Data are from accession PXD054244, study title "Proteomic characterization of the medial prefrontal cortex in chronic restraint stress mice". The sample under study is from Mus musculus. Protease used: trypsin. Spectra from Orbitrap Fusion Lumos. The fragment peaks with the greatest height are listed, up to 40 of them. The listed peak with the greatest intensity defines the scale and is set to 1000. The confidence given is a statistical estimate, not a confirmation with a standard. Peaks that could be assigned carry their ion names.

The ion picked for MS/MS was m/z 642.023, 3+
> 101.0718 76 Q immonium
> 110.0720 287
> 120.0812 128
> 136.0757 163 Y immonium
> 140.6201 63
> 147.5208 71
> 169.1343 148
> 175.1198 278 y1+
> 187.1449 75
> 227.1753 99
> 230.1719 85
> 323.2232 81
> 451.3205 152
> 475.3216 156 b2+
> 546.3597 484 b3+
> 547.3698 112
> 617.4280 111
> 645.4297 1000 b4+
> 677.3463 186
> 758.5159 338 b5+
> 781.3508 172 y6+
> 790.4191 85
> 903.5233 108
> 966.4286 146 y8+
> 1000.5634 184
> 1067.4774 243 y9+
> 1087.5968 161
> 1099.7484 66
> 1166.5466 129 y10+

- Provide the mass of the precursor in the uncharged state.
  1923.047 Da, obtained as 3 × (m/z − 1.00728).

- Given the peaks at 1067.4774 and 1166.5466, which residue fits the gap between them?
  The gap comes to 99.0692. The residue that fits is valine (V), residue mass 99.0684.

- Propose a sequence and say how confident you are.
  [TMTpro]-GIAVIVTGQGEQYER
Estimated confidence: very high
Alternatives: none in contention

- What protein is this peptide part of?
  Spastin (Spast, Q9QYY8), residues 157 to 171.

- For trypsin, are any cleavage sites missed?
  It has none.

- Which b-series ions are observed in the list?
  b2, b3, b4 and b5.